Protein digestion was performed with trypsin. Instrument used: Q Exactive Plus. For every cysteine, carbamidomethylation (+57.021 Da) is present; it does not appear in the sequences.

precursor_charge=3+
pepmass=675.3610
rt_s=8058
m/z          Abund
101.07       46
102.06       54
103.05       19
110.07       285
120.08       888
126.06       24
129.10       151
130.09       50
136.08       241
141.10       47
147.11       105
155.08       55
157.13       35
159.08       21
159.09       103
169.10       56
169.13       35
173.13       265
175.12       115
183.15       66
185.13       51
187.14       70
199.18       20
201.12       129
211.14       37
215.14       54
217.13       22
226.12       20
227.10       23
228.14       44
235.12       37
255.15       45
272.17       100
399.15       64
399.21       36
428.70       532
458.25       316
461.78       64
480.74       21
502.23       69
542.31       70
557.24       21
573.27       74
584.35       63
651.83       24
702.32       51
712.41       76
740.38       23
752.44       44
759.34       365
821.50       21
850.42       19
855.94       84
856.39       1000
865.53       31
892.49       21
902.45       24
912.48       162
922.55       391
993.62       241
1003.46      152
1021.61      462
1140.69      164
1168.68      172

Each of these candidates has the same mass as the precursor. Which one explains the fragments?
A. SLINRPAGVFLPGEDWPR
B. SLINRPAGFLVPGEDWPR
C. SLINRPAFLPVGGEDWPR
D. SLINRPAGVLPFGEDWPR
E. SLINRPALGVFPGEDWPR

The peptide is SLINRPALGVFPGEDWPR (E). How many b and y ions does each candidate match? 14 for A, 14 for B, 11 for C, 14 for D and 20 for E.

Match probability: 0.99
Peak identities: 175.12 = y1 +R, 272.17 = y2 +P, 458.25 = y3 +W, 573.27 = y4 +D, 702.32 = y5 +E, 759.34 = y6 +G, 856.39 = y7 +P, 428.70 = y7++, 1003.46 = y8 +F, 502.23 = y8++, 855.94 = y15++, 912.48 = y16++ +I, 201.12 = b2 +SL, 584.35 = b5 +INR, 752.44 = b7 +PA, 865.53 = b8 +L, 922.55 = b9 +G, 461.78 = b9++, 1021.61 = b10 +V, 1168.68 = b11 +F, 255.15 = y2-NH3, 173.13 = a2, 993.62 = a10, 1140.69 = a11, 141.10 = int. PA-CO, 155.08 = int. PG, 157.13 = int. AL-CO, 169.10 = int. PA, 185.13 = int. AL, 228.14 = int. IN, 399.15 = int. PGED, 102.06 = imm. E, 120.08 = imm. F, 159.09 = imm. W